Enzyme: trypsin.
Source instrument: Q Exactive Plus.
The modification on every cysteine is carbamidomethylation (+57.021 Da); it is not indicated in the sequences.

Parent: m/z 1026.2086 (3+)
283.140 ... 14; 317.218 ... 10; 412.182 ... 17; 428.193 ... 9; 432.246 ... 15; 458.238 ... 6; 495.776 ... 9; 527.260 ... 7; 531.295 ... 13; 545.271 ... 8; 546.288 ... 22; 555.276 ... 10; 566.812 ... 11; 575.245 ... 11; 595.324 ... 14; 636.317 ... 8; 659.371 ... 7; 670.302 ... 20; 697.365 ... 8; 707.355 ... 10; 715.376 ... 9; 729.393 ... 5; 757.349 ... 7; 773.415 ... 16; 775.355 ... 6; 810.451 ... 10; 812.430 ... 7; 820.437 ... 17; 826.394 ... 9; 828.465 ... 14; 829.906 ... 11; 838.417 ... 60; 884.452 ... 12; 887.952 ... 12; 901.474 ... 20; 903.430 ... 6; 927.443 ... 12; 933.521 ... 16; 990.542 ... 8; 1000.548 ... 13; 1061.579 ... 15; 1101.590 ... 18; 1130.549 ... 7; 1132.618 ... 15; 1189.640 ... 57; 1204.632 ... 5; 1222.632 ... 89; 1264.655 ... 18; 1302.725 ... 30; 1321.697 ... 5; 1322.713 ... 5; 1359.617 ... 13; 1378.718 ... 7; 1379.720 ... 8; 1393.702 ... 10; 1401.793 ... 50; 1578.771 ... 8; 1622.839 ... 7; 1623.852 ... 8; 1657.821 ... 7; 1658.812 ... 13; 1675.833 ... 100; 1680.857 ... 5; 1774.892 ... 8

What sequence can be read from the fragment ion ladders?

Converting the precursor at m/z 1026.2086 (3+) to neutral mass gives 3075.604 Da.

Stepping through the y ions from the C-terminus, beginning from water plus a proton (19.018):
y(n) 317.218: +298.200 = a gap of unknown composition
y(n) 432.246: +115.028 = tentatively D
y(n) 546.288: +114.042 = N
y(n) 659.371: +113.083 = L/I
y(n) 773.415: +114.044 = N
y(n) 901.474: +128.059 = Q
y(n) 1000.548: +99.074 = V
y(n) 1101.590: +101.042 = T
y(n) 1264.655: +163.065 = Y
y(n) 1393.702: +129.047 = E
y(n) 1578.771: +185.069 = a gap (could be A + N, or G + Q, in either order)
y(n) 1675.833: +97.062 = P
y(n) 1774.892: +99.059 = V
Delta (MH+ - last y): 1301.72 = a gap of unknown composition

The b series goes from the N-terminus, and its starting value is a proton (1.007):
b(n) 636.317: +635.310 = a gap of unknown composition
b(n) 707.355: +71.038 = A
b(n) 820.437: +113.082 = L/I
b(n) 933.521: +113.084 = L/I
b(n) 990.542: +57.021 = G
b(n) 1061.579: +71.037 = A
b(n) 1132.618: +71.039 = A
b(n) 1189.640: +57.022 = G
b(n) 1302.725: +113.085 = L/I
b(n) 1401.793: +99.068 = V

What the steps support is <635.310>ALLGAAGLVP<185.069>EYTVQNLN<115.028><298.200>; they leave the rest open. Leu and Ile weigh the same, so both are written L.

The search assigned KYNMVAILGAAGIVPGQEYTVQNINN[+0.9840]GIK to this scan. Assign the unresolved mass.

635.310: KYNMV, 635.310 by calculation
185.069: GQ, 185.080 by calculation
115.028: N[+0.9840], 115.027 by calculation
298.200: GIK, 298.200 by calculation
Its calculated mass is 3075.606 Da, and the precursor gives 3075.604.

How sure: 0.95
Interpreted peaks: 1675.833 is y(15); 838.417 is y(15)++; 1189.640 is b(12); 1401.793 is b(14); 1302.725 is b(13); 546.288 is y(5); 901.474 is y(8); 1101.590 is y(10); 1264.655 is y(11); 820.437 is b(7); 412.182 is int. PGQE; 773.415 is y(7); 933.521 is b(8); 432.246 is y(4); 1132.618 is b(11); 1061.579 is b(10); 283.140 is int. PGQ; 595.324 is b(12)++; 1658.812 is y(15)-NH3; 531.295 is b(10)++; 1000.548 is y(9); 884.452 is y(8)-NH3; 887.952 is y(16)++; 829.906 is y(15)-NH3++; 575.245 is int. PGQEY; 566.812 is b(11)++; 707.355 is b(6); 317.218 is y(3); 1393.702 is y(12); 495.776 is b(9)++; 990.542 is b(9); 1774.892 is y(16); 1578.771 is y(14); 636.317 is b(5); 1657.821 is y(15)-H2O; 659.371 is y(6)